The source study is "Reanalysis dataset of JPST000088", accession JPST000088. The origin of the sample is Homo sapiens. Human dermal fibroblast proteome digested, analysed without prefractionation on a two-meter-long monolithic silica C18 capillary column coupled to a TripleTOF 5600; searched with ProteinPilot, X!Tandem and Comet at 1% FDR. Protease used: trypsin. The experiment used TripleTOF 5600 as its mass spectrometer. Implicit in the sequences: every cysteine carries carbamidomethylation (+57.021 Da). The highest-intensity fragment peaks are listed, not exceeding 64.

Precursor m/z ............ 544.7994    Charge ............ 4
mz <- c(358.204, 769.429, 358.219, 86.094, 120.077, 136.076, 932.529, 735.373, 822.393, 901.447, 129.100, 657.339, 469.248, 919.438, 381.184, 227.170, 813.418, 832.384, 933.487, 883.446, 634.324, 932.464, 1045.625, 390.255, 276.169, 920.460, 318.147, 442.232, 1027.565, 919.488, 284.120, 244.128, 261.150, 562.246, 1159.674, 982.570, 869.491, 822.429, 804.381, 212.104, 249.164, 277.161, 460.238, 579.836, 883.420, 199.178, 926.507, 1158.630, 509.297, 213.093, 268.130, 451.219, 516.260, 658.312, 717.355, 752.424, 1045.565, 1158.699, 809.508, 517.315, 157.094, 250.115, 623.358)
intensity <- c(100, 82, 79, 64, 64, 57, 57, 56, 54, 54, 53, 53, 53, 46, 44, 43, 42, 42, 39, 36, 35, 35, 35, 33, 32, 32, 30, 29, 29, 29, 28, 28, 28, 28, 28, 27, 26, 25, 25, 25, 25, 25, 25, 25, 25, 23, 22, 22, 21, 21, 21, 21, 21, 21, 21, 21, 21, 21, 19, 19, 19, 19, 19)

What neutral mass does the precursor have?
First m/z − 1.00728, then × 4: 2175.168 Da.

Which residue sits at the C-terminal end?
Lysine, symbol K.

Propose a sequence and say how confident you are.
FKLPPGEYILVPSTFEPNK (0.99)

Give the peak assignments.
86.094 = Imm-L/I, 129.100 = y1-H2O, 136.076 = Imm-Y, 244.128 = y4^2, 276.169 = b2, 358.204 = y3, 451.219 = y8-H2O^2, 460.238 = y8^2, 469.248 = y4-H2O, 562.246 = int(PSTFE), 579.836 = b10^2, 623.358 = b6-NH3, 634.324 = y5, 717.355 = y6-H2O, 735.373 = y6, 769.429 = b7, 804.381 = y7-H2O, 822.393 = y7, 901.447 = y8-H2O, 919.438 = y8, 1027.565 = b9-H2O, 1045.565 = b9